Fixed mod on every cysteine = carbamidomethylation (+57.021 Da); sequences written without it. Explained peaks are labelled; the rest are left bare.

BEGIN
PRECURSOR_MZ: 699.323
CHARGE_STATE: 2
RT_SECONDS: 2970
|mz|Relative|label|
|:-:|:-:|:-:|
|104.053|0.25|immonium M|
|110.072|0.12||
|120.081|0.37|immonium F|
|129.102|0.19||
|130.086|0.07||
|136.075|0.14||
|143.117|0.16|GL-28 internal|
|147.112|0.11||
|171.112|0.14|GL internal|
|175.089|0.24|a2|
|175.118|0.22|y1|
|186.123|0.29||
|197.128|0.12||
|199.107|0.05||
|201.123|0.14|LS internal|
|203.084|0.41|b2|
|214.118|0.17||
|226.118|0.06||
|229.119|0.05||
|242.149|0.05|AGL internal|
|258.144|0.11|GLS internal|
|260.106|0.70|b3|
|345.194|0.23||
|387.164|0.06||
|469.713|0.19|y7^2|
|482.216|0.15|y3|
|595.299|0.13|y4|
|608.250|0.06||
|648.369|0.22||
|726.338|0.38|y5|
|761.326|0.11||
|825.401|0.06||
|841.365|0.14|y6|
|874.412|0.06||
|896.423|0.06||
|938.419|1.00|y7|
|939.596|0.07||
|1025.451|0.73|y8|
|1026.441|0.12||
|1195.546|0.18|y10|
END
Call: MAGLSPDMIFCR
Confidence: 0.99
Other possibilities: none in contention
Modifications: only the fixed ones; Elemental formula: C59H96N16O17S3; Calculated monoisotopic mass: 1396.6301 Da; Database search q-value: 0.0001; Taxon: Toxoplasma gondii; Precursor neutral mass: 1396.631 Da

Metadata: The sample under study is from Toxoplasma gondii GT1. The proteins underwent trypsin digestion. Which instrument? Q Exactive Plus.